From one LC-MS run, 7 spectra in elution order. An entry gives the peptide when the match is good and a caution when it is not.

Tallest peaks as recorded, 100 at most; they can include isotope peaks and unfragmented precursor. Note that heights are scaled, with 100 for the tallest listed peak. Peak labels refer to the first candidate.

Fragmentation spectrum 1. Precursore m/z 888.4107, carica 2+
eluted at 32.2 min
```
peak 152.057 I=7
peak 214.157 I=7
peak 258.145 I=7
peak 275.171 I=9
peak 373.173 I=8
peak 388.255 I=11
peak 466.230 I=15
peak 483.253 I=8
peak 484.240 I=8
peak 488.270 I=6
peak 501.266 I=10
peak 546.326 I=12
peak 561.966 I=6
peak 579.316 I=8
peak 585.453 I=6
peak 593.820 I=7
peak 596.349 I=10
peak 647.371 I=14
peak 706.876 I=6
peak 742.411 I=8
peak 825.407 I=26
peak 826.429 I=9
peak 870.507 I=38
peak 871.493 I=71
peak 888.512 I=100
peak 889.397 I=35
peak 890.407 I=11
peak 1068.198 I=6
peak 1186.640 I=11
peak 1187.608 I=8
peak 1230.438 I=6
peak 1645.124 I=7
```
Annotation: 258.15 b3, 373.17 b4, 825.41 y8-CH4SO
First choice: SVADSAVEQPPSDQAM[Oxidation]K
Chance of being right: 60%
Could also be: other, probability 40%

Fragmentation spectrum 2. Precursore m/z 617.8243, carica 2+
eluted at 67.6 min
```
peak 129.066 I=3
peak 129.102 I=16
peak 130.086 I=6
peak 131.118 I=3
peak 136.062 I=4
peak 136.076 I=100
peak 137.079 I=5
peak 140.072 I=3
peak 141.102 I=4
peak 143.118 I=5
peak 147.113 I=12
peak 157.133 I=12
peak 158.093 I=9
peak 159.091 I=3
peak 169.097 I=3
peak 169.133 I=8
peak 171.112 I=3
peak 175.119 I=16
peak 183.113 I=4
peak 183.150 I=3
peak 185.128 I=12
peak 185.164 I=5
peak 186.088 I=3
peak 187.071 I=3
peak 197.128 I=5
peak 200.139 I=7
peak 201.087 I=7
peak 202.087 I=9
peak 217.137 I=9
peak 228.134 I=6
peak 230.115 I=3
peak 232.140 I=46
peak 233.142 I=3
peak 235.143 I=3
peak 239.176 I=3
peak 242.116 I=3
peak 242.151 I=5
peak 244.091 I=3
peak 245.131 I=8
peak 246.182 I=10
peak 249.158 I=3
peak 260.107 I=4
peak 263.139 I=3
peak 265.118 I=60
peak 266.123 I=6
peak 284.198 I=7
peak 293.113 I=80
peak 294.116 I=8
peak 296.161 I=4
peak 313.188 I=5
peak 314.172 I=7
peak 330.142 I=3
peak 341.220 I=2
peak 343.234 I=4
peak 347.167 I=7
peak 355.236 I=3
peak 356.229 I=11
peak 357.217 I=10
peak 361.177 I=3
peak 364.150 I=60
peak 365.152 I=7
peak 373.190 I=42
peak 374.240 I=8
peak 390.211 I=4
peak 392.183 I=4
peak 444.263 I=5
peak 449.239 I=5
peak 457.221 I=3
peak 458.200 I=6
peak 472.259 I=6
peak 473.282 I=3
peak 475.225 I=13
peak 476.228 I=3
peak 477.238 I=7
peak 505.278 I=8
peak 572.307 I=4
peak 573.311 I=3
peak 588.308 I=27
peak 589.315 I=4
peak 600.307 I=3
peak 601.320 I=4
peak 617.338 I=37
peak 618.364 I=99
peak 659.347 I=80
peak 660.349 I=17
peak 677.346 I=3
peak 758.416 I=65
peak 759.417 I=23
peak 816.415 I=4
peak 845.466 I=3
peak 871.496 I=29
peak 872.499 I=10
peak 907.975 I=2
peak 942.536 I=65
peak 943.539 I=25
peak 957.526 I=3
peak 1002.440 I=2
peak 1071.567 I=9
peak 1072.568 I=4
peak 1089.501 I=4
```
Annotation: 136.08 Imm-Y, 137.08 Imm-Y isotope, 143.12 internal-VA-CO, 157.13 internal-AL-CO, 158.09 y1-NH3, 171.11 internal-VA, 175.12 y1, 185.13 internal-AL, 201.09 internal-EA, 232.14 y2, 233.14 y2 isotope, 242.15 internal-LQ, 244.09 internal-QD, 265.12 a2, 266.12 a2 isotope, 284.20 internal-ALV, 293.11 b2, 294.12 b2 isotope, 296.16 internal-EAL-H2O, 313.19 internal-ALQ, 314.17 internal-EAL, 330.14 y3-NH3, 347.17 y3, 355.24 internal-ALVA, 364.15 b3, 365.15 b3 isotope, 449.24 a4, 458.20 y4-NH3, 475.23 y4, 476.23 y4 isotope, 477.24 b4, 588.31 y5, 589.32 y5 isotope, 659.35 y6, 660.35 y6 isotope, 758.42 y7, 759.42 y7 isotope, 871.50 y8, 872.50 y8 isotope, 942.54 y9, 943.54 y9 isotope
First choice: YEALVALQDGR
Chance of being right: 99%

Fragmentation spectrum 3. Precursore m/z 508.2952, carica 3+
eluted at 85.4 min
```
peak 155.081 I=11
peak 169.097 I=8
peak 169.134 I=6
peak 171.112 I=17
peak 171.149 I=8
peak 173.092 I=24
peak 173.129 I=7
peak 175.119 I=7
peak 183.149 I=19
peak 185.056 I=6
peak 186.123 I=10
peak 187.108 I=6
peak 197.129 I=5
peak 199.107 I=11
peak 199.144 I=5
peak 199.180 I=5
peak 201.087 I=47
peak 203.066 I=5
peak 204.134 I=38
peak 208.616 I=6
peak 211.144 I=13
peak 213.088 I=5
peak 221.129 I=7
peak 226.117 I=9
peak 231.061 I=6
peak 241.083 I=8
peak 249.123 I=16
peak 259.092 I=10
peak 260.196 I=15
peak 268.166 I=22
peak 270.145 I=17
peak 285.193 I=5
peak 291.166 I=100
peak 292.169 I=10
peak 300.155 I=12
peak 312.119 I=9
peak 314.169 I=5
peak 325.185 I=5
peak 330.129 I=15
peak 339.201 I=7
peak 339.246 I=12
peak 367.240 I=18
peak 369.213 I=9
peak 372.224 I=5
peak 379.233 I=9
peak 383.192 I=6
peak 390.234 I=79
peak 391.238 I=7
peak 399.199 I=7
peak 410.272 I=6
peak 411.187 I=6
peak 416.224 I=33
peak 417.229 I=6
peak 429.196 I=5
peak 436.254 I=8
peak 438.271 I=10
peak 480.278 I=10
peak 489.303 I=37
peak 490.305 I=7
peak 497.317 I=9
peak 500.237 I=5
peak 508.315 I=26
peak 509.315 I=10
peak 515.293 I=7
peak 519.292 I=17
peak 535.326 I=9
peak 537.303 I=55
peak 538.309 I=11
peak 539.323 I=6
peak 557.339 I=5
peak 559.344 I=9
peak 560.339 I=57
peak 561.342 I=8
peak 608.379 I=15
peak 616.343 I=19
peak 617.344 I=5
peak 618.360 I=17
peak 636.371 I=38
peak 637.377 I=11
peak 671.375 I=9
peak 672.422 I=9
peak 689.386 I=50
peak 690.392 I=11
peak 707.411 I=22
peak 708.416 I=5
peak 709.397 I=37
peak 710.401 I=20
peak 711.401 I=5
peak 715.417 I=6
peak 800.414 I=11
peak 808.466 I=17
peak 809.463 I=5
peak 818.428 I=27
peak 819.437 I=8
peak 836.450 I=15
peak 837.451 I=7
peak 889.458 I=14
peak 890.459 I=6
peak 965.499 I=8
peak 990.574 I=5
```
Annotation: 175.12 y1, 208.62 y4(2+), 399.20 y4-NH3, 416.22 y4, 417.23 y4 isotope, 497.32 b4, 515.29 y5, 616.34 y6, 617.34 y6 isotope, 709.40 b6, 710.40 b6 isotope, 711.40 b6 2nd isotope, 808.47 b7, 809.46 b7 isotope, 990.57 b9-H2O
First choice: RLNLPDVVTVPGSR
Chance of being right: 90%

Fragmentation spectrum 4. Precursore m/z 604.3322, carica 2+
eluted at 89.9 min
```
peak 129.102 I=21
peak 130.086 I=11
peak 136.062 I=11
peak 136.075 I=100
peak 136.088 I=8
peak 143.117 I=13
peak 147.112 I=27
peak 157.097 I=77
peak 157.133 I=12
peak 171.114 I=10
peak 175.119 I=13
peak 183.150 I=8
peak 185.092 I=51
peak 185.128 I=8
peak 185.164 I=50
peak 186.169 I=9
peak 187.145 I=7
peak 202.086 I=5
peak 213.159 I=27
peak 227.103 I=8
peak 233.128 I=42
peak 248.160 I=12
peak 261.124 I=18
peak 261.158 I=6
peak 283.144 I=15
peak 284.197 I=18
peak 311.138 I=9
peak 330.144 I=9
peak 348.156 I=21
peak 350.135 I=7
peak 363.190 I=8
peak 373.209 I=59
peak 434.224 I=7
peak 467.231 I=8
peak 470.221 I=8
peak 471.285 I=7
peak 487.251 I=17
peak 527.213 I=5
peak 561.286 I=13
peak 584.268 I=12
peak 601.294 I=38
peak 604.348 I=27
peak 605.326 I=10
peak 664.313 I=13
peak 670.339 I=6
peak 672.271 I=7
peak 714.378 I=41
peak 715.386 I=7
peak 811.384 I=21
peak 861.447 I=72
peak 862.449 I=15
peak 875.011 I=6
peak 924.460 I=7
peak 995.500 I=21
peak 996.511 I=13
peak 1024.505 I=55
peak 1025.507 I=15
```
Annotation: 129.10 y1-H2O, 130.09 y1-NH3, 147.11 y1, 185.16 a2, 186.17 a2 isotope, 213.16 b2, 248.16 y2, 284.20 b3, 350.14 internal-FSD, 363.19 y3, 664.31 y6, 811.38 y7, 924.46 y8, 995.50 y9, 996.51 y9 isotope
First choice: LVALFSDVDTK
Chance of being right: 99%

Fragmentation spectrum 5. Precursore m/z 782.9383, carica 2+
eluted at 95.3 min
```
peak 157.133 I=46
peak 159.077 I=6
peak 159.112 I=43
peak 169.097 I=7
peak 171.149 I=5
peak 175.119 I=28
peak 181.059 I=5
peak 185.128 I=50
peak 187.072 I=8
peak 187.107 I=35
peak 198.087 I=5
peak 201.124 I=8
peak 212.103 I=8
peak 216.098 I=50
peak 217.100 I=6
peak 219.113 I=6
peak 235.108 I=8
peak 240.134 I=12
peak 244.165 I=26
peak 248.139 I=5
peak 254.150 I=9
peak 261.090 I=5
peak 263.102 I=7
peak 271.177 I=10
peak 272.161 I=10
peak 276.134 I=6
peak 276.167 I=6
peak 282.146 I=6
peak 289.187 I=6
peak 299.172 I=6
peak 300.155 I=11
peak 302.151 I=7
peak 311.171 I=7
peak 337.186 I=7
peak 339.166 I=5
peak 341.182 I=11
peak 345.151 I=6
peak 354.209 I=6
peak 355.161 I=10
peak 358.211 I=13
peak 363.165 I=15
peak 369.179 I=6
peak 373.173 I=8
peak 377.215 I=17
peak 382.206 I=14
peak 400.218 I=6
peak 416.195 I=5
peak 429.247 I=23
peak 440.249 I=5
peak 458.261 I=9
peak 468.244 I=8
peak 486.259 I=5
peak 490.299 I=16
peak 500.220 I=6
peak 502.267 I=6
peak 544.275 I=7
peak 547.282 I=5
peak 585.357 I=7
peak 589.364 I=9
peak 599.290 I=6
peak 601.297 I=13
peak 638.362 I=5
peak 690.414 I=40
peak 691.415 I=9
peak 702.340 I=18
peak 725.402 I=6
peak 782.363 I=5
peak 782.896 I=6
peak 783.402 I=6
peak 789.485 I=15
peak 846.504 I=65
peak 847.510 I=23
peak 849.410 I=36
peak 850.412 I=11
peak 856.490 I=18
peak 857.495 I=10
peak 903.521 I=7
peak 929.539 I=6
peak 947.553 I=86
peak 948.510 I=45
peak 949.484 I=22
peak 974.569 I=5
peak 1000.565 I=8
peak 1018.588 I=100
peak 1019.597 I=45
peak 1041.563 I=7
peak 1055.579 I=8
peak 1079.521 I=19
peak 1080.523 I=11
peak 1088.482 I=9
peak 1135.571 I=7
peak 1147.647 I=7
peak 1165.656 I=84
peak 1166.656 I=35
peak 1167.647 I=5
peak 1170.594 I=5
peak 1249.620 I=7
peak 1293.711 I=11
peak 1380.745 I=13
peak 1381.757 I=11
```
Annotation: 157.13 a2, 159.08 internal-TG, 175.12 y1, 185.13 b2, 198.09 internal-SQ-H2O, 201.12 internal-LS, 216.10 internal-SQ, 217.10 internal-SQ isotope, 219.11 internal-FA, 244.17 a3, 248.14 internal-QF-CO, 254.15 b3-H2O, 272.16 b3, 276.13 internal-QF, 276.17 y2, 363.17 internal-SQF, 377.22 y3, 382.21 b4-H2O, 400.22 b4, 490.30 y4, 547.28 b5, 589.36 y5, 601.30 b6-NH3, 638.36 y12-H2O(2+), 690.41 y6, 691.42 y6 isotope, 702.34 b7-NH3, 789.49 y7, 846.50 y8, 847.51 y8 isotope, 929.54 y9-H2O, 947.55 y9, 1018.59 y10, 1019.60 y10 isotope, 1147.65 y11-H2O, 1165.66 y11, 1166.66 y11 isotope, 1293.71 y12, 1380.75 y13, 1381.76 y13 isotope
First choice: ALSQFATGVTVITTR
Chance of being right: 99%

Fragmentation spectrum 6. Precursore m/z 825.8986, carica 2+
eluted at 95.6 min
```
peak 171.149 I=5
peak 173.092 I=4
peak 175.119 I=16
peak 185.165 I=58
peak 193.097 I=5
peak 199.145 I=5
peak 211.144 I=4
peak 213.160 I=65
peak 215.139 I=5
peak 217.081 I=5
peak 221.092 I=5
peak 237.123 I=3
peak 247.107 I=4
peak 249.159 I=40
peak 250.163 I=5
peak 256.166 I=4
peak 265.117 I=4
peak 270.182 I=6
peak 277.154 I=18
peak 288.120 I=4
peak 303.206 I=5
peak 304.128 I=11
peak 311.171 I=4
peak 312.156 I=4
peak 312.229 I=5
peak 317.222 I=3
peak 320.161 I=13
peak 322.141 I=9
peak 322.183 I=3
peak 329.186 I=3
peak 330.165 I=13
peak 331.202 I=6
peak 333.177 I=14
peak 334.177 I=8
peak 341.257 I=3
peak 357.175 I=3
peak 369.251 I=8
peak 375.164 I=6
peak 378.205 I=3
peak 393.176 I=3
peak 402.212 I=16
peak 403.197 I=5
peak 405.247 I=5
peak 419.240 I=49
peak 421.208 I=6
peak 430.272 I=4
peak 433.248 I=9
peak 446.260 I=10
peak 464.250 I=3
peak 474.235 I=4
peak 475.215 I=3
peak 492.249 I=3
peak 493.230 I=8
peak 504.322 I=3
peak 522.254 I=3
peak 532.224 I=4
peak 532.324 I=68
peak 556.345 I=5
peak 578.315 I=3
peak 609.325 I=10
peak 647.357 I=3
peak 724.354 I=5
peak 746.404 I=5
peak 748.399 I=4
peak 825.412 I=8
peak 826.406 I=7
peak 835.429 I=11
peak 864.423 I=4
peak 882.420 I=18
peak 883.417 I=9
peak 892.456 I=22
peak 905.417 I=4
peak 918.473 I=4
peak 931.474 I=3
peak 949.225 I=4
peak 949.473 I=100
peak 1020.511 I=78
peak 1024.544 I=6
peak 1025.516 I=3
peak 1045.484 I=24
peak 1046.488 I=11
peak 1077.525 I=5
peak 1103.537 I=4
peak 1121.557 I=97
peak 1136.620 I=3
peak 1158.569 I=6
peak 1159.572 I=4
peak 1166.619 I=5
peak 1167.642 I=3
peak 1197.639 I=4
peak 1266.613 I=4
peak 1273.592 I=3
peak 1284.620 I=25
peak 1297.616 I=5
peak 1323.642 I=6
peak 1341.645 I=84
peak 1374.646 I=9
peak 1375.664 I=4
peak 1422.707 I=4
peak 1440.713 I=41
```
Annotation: 249.16 a2, 250.16 a2 isotope, 277.15 b2, 333.18 y3, 378.21 b3, 446.26 y4, 475.22 b4-H2O, 493.23 b4, 609.33 y5, 724.35 y6, 882.42 y8, 883.42 y8 isotope, 1045.48 y9, 1046.49 y9 isotope, 1158.57 y10, 1159.57 y10 isotope, 1273.59 y11, 1374.65 y12
First choice: YLTDLYGTDYLGEK
Chance of being right: 90%

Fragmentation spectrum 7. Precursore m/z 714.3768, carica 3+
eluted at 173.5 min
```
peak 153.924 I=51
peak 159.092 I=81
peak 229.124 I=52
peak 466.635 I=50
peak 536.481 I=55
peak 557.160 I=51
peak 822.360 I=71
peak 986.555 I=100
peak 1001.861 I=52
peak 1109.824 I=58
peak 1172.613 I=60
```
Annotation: 159.09 Imm-W, 986.56 y8, 1172.61 y9
First choice: EVESQTPVVWDILEEVIR
Chance of being right: 60%
Could also be: other, probability 40%

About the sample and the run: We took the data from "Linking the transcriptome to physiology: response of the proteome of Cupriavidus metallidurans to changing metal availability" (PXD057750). The sample derives from Cupriavidus metallidurans CH34. Recorded for this sample: medium: Tris-buffered mineral salt medium with sodium gluconate. Enzyme: trypsin. Measured on Orbitrap Exploris 480 (HCD).